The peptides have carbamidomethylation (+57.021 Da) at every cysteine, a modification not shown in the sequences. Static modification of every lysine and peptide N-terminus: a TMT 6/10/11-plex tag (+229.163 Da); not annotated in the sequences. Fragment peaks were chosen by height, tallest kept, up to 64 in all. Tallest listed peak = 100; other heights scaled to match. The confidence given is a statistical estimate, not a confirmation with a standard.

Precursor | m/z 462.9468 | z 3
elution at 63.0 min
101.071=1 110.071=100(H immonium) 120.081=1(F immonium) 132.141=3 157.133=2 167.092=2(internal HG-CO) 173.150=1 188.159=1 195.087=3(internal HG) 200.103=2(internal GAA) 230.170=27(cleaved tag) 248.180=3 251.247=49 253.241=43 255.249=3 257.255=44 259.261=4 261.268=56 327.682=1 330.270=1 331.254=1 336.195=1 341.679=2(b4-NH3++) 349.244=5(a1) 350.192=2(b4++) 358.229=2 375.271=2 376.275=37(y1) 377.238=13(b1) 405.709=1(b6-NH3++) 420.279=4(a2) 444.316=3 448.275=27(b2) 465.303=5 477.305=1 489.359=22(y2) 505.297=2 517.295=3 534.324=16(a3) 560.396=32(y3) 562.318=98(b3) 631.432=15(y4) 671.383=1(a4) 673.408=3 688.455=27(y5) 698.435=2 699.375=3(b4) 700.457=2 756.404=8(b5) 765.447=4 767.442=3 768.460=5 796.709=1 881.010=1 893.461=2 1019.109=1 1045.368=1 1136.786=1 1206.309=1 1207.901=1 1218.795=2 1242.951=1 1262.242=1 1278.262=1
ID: FANHGAAIK
Assignment confidence: almost certain, 99%
Other contenders: nothing close
Mods: only the fixed ones
Chemical formula: C58[13C]8H105N15[15N]2O15
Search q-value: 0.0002
Observed mass: 1385.819 Da

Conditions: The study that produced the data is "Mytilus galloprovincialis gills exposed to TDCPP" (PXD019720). The sample material stems from Mytilus galloprovincialis. Experimental condition: run type: fraction series; material: gills; mixed conditions: control, solvent control (acetone) and TDCPP 10 µg/L at 7 and 28 days; extract: high pH reversed-phase peptide fraction; fraction: fraction 7. enzyme=trypsin. Recorded on LTQ Orbitrap Elite.